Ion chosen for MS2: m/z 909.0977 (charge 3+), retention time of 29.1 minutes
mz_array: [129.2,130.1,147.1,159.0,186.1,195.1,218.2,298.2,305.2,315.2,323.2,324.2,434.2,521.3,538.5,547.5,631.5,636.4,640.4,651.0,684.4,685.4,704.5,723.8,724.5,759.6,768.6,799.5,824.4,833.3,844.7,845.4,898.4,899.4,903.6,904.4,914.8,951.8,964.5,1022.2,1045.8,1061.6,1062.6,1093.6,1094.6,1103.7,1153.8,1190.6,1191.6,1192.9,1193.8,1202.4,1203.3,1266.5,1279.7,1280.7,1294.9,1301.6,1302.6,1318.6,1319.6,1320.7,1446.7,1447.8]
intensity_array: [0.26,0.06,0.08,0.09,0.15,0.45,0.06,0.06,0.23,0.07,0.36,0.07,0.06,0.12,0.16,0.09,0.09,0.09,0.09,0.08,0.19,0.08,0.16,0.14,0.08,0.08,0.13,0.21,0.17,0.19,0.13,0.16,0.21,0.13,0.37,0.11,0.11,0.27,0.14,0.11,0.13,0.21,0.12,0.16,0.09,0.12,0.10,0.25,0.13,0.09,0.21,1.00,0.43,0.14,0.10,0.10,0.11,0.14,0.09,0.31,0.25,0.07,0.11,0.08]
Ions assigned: 147.1 (y1 +K), 218.2 (y2 +A), 305.2 (y3 +S), 434.2 (y4 +E), 684.4 (y6 +YS), 799.5 (y7 +D), 898.4 (y8 +V), 1061.6 (y9 +Y), 1190.6 (y10 +E), 1318.6 (y11 +Q), 1446.7 (y12 +K), 723.8 (y12 2+), 951.8 (y16 2+), 1045.8 (y18 2+ +ST), 1153.8 (y20 2+ +TD), 1202.4 (y21 2+ +P), 1266.5 (y22 2+ +K), 844.7 (y22 3+), 1294.9 (y23 2+ +G), 195.1 (b2 +HG), 323.2 (b3 +K), 636.4 (b6 +PTD), 824.4 (b8 +ST), 1093.6 (b11 +PAT), 547.5 (b11 2+), 1279.7 (b12 +W), 640.4 (b12 2+), 704.5 (b13 2+ +K), 768.6 (b14 2+ +Q), 833.3 (b15 2+ +E), 914.8 (b16 2+ +Y), 129.2 (y1-H2O), 1301.6 (y11-NH3), 631.5 (b12-H2O 2+), 759.6 (b14-H2O 2+), 521.3 (y5 or b5), 159.0 (imm. W), 685.4 (y6 isotope), 899.4 (y8 isotope), 1062.6 (y9 isotope), 1094.6 (b11 isotope), 1191.6 (y10 isotope), 1280.7 (b12 isotope), 1302.6 (y11-NH3 isotope), 1319.6 (y11 isotope), 1447.8 (y12 isotope)
What it could be:
1. HGKPTDSTPATWKQEYVDYSESAK	99%
Modified residues: none
Chemical formula: C120H177N31O42
Precursor mass error: +1.7 ppm
Matched intensity: 76%
Bond coverage: 18 of 23
Protein match: H/ACA ribonucleoprotein complex subunit DKC1 (DKC1, O60832)
Position in protein: 401-424
Order taken from the database: T5-D6, S7-T8, P9-T11, Y19-S20

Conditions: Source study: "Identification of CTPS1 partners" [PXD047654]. The sample comes from Homo sapiens. Experimental condition: strain: HEK293T; material: cells; extract: GFP-Trap immunoprecipitate, on-bead tryptic digest. The sample was digested using trypsin. Instrument: Orbitrap Fusion (fragmentation by HCD). Fragment tolerance: 0.5 m/z.